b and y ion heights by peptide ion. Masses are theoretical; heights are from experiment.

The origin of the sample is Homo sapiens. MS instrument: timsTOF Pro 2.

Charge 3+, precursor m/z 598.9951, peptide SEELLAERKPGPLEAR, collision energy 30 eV
217.082[45] b2;
346.124[60] b3;
370.208[50] y7²⁺;
459.209[30] b4;
512.307[31] y9²⁺;
576.828[40] y10²⁺;
577.314[54] b10²⁺;
585.336[24] y5;
605.825[39] b11²⁺;
612.346[100] y11²⁺;
642.357[21] y6;
643.330[24] b6;
668.888[100] y12²⁺;
725.430[90] y13²⁺;
739.410[68] y7;
772.372[34] b7;
775.415[40] b14²⁺;
789.952[79] y14²⁺;
854.473[35] y15²⁺;
867.505[5] y8;
1023.606[26] y9;
1056.568[14] b9;
1210.643[38] b11

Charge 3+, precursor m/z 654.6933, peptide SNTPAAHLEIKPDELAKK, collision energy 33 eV
346.245[40] y3;
521.319[44] y9²⁺;
710.912[65] y12²⁺;
746.430[52] y13²⁺;
781.949[43] y14²⁺;
792.400[38] b8;
800.451[37] y7;
830.475[100] y15²⁺;
880.999[41] y16²⁺;
921.442[37] b9;
1041.630[33] y9;
1170.673[37] y10

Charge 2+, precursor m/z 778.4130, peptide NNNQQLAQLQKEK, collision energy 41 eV
229.093[57] b2;
343.136[51] b3;
404.250[68] y3;
471.195[7] b4;
532.309[81] y4;
599.253[41] b5;
645.393[35] y5;
712.337[7] b6;
773.452[41] y6;
783.374[47] b7;
844.489[54] y7;
911.433[49] b8;
957.573[100] y8;
1085.631[40] y9;
1152.576[44] b10;
1213.690[21] y10;
1327.733[38] y11

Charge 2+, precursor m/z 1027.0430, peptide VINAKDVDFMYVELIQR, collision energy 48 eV
327.203[67] b3;
526.335[66] b5;
641.362[100] b6;
740.430[42] b7;
757.457[65] y6;
855.457[39] b8;
920.520[38] y7;
1051.560[41] y8;
1198.629[56] y9;
1395.698[33] b12;
1412.724[41] y11;
1527.751[25] y12;
1655.846[55] y13

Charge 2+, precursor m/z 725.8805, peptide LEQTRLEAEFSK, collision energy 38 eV
510.256[55] y4;
741.425[40] b6;
870.468[50] b7;
941.505[75] b8;
1070.548[88] b9;
1217.616[39] b10;
1304.648[100] b11

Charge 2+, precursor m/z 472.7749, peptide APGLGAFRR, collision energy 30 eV
226.119[81] b3;
606.347[100] y5;
719.431[74] y6;
776.453[65] y7;
873.505[76] y8

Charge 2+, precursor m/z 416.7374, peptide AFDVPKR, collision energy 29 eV
219.113[48] b2;
334.140[58] b3;
400.267[63] y3;
499.335[59] y4;
614.362[78] y5;
761.430[100] y6

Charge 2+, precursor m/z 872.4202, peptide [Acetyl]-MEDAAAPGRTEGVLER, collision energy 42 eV
418.128[100] b3;
489.165[69] b4;
516.314[55] y4;
573.336[58] y5;
631.239[54] b6;
1171.505[66] b11;
1228.526[56] b12

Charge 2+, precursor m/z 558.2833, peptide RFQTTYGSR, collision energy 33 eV
319.172[98] y3;
634.331[39] b5;
797.394[48] b6;
854.416[31] b7;
959.458[100] y8

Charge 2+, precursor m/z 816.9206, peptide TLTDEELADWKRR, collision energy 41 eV
331.220[93] y2;
560.256[79] b5;
645.394[52] y4;
689.299[59] b6;
760.421[73] y5;
802.383[100] b7;
873.420[14] b8;
988.447[57] b9;
1418.702[63] y11

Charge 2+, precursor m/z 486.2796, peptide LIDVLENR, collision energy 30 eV
342.202[25] b3;
418.204[17] y3;
441.271[19] b4;
531.289[25] y4;
554.355[21] b5;
630.357[56] y5;
745.384[100] y6;
858.468[34] y7

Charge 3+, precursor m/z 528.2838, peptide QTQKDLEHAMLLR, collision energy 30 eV
370.715[42] y6²⁺;
401.287[28] y3;
486.267[28] b4;
532.328[100] y4;
549.292[36] y9²⁺;
603.365[31] y5;
613.340[66] y10²⁺;
727.893[35] y12²⁺;
740.424[22] y6;
843.421[11] b7;
869.466[18] y7;
1097.577[38] y9